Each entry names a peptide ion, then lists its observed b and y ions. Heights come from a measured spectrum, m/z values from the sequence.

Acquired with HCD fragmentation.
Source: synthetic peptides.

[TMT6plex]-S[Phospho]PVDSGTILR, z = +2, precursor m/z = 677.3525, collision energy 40
175.119	84	y1
288.203	11	y2
397.169	43	b1
401.287	5	y3
502.335	3	y4
559.356	9	y5
593.290	5	b3
646.388	100	y6
708.317	9	b4
761.415	17	y7
860.484	8	y8
957.536	49	y9

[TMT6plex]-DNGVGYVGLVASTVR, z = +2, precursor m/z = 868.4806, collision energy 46
175.119	100	y1
274.187	11	y2
345.197	75	b1
375.235	7	y3
459.240	21	b2
462.267	14	y4
516.262	36	b3
533.304	8	y5
561.319	5	y11++
615.330	20	b4
632.373	7	y6
672.351	46	b5
745.457	2	y7
802.478	7	y8
835.415	28	b6
901.547	4	y9
934.483	7	b7
991.505	23	b8
1104.589	5	b9
1121.631	6	y11
1277.721	7	y13
1391.764	4	y14

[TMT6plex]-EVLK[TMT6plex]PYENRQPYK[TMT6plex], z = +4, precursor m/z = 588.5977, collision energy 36
318.700	14	y3++
359.213	17	b1
376.276	39	y1
458.281	17	b2
460.779	6	y5++
464.815	100	b4++
513.342	3	b5++
517.801	89	y6++
529.980	50	b9+++
539.339	22	y2
571.365	11	b3
572.666	17	b10+++
582.322	11	y7++
594.342	8	y10+++
594.873	22	b6++
632.037	11	y11+++
636.392	92	y3
659.395	81	b7++
663.854	3	y8++
665.059	22	y12+++
712.380	56	y9++
716.416	22	b8++
764.450	19	y4
794.467	8	b9++
1423.753	6	y9

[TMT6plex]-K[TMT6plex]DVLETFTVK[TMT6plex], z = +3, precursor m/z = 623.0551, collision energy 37
294.218	3	b1++
351.731	100	b2++
376.276	40	y1
401.265	36	b3++
457.807	29	b4++
475.344	28	y2
522.329	59	b5++
572.853	37	b6++
576.392	41	y3
587.428	2	b1
646.387	16	b7++
696.911	14	b8++
702.455	9	b2
723.460	25	y4
746.445	3	b9++
801.523	5	b3
824.508	24	y5
914.608	5	b4
953.551	14	y6
1043.650	8	b5
1066.635	8	y7
1144.698	3	b6
1165.703	7	y8
1280.730	2	y9
1291.766	2	b7
1392.814	2	b8

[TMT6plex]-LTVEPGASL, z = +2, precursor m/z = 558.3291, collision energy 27
132.102	8	y1
219.134	48	y2
290.171	2	y3
343.254	2	b1
444.245	43	y5
444.302	2	b2
543.370	9	b3
672.413	100	b4
826.487	20	b6
897.524	48	b7
984.556	7	b8